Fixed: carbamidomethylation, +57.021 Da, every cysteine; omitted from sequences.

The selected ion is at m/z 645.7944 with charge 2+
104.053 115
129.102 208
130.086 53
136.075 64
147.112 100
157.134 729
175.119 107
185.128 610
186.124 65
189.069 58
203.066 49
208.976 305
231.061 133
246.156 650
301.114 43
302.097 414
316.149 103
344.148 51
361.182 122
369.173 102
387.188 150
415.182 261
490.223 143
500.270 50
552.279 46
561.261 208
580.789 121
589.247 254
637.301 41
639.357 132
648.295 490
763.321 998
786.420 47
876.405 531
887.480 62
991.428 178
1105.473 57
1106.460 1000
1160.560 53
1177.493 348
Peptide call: IAN[+0.9840]DIDSAEDAR
Confidence: 99%
Theoretical neutral mass: 1289.5735 Da; Error: +0.5 ppm; Share of listed intensity explained: 81%; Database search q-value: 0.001; Species: Liquorilactobacillus hordei
Peak annotations:
1106.460,y10+
763.321,y7+
157.134,a2+
246.156,y2+
185.128,b2+
876.405,y8+
648.295,y6+
302.097,internal AN[+0.9840]D
1177.493,y11+
415.182,b4+
589.247,y11++
561.261,y5+
991.428,y9+
387.188,a4+
490.223,y4+
231.061,internal N[+0.9840]D
361.182,y3+
175.119,y1+
316.149,internal IDS
344.148,internal N[+0.9840]DI
203.066,internal DS

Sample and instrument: Recorded for this sample: organism: Liquorilactobacillus hordei; strain: TMW 1.1822; material: whole culture cells; treatment: none (single culture); time: 10 hour; medium: water kefir medium. Protease used: trypsin. The peptide ions were fragmented by HCD; the mass spectrometer was Q Exactive HF.